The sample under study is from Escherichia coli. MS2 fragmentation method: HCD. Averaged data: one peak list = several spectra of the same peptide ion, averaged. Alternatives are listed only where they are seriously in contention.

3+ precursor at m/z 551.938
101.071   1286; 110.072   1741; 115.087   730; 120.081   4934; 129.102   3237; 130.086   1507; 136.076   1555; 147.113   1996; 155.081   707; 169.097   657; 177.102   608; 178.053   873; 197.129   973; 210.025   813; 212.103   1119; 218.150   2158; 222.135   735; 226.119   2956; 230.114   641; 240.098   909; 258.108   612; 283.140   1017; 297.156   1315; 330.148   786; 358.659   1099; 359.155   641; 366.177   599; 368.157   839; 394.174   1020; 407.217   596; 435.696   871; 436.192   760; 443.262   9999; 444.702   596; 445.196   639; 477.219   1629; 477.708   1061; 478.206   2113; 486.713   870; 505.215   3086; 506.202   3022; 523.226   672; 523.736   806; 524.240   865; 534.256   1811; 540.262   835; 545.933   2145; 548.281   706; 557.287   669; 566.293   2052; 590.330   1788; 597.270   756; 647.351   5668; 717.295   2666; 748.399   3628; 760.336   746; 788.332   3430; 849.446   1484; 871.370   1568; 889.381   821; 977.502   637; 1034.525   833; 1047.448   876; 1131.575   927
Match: QEQHPGGATTGFPQAK - confident, 99%
PTMs: none
Monoisotopic mass: 1652.7907 Da
Bond coverage: 11 of 15
Annotated peaks: {"101.071": "a1+", "110.072": "immonium H", "120.081": "immonium F", "129.102": "y1-H2O+", "130.086": "y1-NH3+", "147.113": "y1+", "155.081": "PG internal", "212.103": "PGG internal", "218.150": "y2+", "222.135": "y4++", "226.119": "PQ internal", "230.114": "a2+", "240.098": "b2-H2O+", "258.108": "b2+", "283.140": "PGGA internal", "297.156": "PQA internal", "330.148": "b6-H2O++", "358.659": "b7-H2O++", "359.155": "b7-NH3++", "368.157": "b3-H2O+", "394.174": "b8-H2O++", "443.262": "y4+", "444.702": "b9-H2O++", "445.196": "b9-NH3++", "505.215": "b4-H2O+", "506.202": "b4-NH3+", "523.226": "b4+", "523.736": "b11-H2O++", "524.240": "b11-H2O++ isotope", "545.933": "precursor-H2O+++", "557.287": "y12-H2O++", "566.293": "y12++", "590.330": "y5+", "597.270": "b12-H2O++", "647.351": "y6+", "717.295": "b7-NH3+", "748.399": "y7+", "788.332": "b8-NH3+", "849.446": "y8+", "889.381": "b9-NH3+", "977.502": "y10+", "1034.525": "y11+", "1047.448": "b11-NH3+", "1131.575": "y12+"}